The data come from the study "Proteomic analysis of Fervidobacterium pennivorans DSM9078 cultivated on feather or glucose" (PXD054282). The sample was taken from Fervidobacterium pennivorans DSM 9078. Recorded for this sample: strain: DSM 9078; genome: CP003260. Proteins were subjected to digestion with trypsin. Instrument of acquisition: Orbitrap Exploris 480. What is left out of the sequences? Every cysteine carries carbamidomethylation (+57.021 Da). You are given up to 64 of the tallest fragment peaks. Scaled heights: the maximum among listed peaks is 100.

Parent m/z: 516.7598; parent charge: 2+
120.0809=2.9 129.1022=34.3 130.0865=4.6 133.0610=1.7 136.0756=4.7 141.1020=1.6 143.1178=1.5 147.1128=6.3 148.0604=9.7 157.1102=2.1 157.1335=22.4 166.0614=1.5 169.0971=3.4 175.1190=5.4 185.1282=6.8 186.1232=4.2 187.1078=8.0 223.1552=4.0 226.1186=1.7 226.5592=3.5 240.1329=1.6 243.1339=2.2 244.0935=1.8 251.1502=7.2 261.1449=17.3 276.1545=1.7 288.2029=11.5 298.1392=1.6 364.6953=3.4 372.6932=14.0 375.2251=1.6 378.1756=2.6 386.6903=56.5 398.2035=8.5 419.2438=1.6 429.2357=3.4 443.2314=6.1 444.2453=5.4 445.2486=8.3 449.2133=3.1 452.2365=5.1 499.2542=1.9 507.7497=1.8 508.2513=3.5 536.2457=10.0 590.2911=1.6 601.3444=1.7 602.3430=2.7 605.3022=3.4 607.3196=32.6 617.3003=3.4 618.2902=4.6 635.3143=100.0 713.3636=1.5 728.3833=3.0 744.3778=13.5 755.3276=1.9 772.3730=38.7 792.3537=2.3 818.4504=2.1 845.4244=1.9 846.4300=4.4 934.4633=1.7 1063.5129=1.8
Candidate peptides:
  RYESVHLE, 98%
Mods: none
Chemical formula: C45H69N13O15
Calculated monoisotopic mass: 1031.5036 Da
Precursor mass error: +1.4 ppm
Cleavages seen: 5 of 7
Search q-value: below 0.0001
Order not shown by the fragments: R1-E3
Ions assigned: 136.0756 (immonium Y) | 148.0604 (y1) | 169.0971 (SV-H2O internal) | 187.1078 (SV internal) | 223.1552 (HL-CO internal) | 240.1329 (y4-H2O^2) | 243.1339 (y2-H2O) | 251.1502 (HL internal) | 261.1449 (y2) | 378.1756 (b6-NH3^2) | 386.6903 (b6^2) | 398.2035 (y3) | 443.2314 (b7^2) | 449.2133 (b3) | 507.7497 (p-H2O^2) | 508.2513 (a4) | 536.2457 (b4) | 607.3196 (a5) | 617.3003 (b5-H2O) | 618.2902 (b5-NH3) | 635.3143 (b5) | 744.3778 (a6) | 772.3730 (b6)